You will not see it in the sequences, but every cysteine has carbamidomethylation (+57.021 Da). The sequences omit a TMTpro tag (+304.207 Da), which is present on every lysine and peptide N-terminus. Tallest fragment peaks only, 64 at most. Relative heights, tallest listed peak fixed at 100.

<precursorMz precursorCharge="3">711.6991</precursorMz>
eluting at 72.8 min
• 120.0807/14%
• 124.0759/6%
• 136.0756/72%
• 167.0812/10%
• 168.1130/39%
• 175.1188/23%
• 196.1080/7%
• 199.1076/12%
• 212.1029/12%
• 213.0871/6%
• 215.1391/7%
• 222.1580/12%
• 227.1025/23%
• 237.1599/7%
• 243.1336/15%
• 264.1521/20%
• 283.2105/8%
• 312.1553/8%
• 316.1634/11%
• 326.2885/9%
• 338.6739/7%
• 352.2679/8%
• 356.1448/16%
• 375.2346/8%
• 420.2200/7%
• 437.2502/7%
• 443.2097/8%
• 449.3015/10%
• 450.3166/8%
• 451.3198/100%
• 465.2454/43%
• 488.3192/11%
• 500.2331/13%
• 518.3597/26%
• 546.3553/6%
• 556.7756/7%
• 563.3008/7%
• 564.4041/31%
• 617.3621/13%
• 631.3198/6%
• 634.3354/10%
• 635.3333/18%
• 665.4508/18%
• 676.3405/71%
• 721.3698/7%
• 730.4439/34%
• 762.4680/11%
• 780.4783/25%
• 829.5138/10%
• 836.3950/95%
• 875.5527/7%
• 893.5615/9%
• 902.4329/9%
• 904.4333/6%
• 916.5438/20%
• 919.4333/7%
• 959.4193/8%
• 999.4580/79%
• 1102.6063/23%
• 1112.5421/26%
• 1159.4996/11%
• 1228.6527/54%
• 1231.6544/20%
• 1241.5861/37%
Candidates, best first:
1. CPNPEEGESVLELSLR (0.99)
Mods: only the fixed ones
Elemental formula: C84[13C]7H150N22[15N]2O32S
Calculated monoisotopic mass: 2132.0744 Da
Mass error: +0.5 ppm
Intensity explained: 24%
Bonds covered: 11 of 15
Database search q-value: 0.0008
Protein match: Glucose 1,6-bisphosphate synthase (Pgm2l1, Q8CAA7)
Protein positions: 303-318
Organism: Mus musculus
Order not fixed by the main ion series: P2-N3, P4-E5, G7-E8, S14-L15
Peaks accounted for:
ion	m/z
y1	175.1188
internal PEE	356.1448
y3	375.2346
a1	437.2502
b1	465.2454
y4	488.3192
y5	617.3621
b3	676.3405
y6	730.4439
y7	829.5138
b5	902.4329
y8	916.5438
y10	1102.6063
y11	1231.6544

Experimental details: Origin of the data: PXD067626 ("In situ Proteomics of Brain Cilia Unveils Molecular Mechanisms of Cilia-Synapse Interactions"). Species: Mus musculus. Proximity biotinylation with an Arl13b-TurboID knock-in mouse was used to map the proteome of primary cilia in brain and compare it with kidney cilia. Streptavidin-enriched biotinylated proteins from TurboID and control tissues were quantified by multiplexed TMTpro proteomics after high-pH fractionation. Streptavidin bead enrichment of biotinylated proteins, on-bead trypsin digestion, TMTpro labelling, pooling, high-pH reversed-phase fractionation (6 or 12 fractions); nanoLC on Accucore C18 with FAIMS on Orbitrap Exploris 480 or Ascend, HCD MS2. The sample: extract: streptavidin-enriched biotinylated proteins; fraction: fraction 2. Enzymatic digestion was performed using trypsin. The method of fragmentation was HCD.